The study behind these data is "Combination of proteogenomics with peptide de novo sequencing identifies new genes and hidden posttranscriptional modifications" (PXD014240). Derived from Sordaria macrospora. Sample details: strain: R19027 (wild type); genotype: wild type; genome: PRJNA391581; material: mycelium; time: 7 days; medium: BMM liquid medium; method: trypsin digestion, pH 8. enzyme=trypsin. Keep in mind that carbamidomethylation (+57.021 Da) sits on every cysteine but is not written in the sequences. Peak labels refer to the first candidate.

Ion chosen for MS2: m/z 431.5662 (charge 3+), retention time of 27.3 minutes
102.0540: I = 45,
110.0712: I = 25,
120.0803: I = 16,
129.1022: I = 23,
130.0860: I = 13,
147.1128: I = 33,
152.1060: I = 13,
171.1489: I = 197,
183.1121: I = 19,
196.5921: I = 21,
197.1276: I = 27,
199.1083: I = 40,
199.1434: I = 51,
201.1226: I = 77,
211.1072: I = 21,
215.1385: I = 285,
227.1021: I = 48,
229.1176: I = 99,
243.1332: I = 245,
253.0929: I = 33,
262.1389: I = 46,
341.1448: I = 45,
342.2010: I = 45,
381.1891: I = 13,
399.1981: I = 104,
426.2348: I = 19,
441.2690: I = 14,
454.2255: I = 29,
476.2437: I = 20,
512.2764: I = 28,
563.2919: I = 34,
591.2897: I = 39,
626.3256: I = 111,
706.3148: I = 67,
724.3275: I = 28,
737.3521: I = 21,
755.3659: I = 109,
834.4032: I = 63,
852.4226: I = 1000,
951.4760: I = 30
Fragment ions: y_1 147.1128 | y_2 262.1389 | y_3 399.1981 | y_4 512.2764 | y_5 626.3256 | y_6 755.3659 | y_7 852.4226 | y_8 951.4760 | y_8²⁺ 476.2437 | b_2 243.1332 | b_3 342.2010 | b_4 441.2690 | y_1-H2O 129.1022 | y_1-NH3 130.0860 | y_3-H2O 381.1891 | y_6-H2O 737.3521 | y_7-H2O 834.4032 | a_2 215.1385 | int(VV-CO) 171.1489 | int(VP) 197.1276 | int(PE-CO) 199.1083 | int(VV) 199.1434 | int(EV-CO) 201.1226 | int(EV-H2O) 211.1072 | int(PE) 227.1021 | int(EV) 229.1176 | int(HD) 253.0929 | int(PEN) 341.1448 | int(PENI) 454.2255 | int(PENIH) 591.2897 | int(PENIHD) 706.3148 | imm. E 102.0540 | imm. H 110.0712
Match: LEVVPENIHDK
Confidence in the match: confident, 99%
Lower-ranked matches: n/a
Modifications: none; Calculated monoisotopic mass: 1291.6772 Da; Intensity explained: 95%; Cleavages seen: 9 of 10; Protein match: Fructose-1,6-bisphosphatase (SMACR_03433, A0A8S8ZIH3); Residues: 320-330; Cleavage: one end was not made by the enzyme; Order taken from the database: L1-E2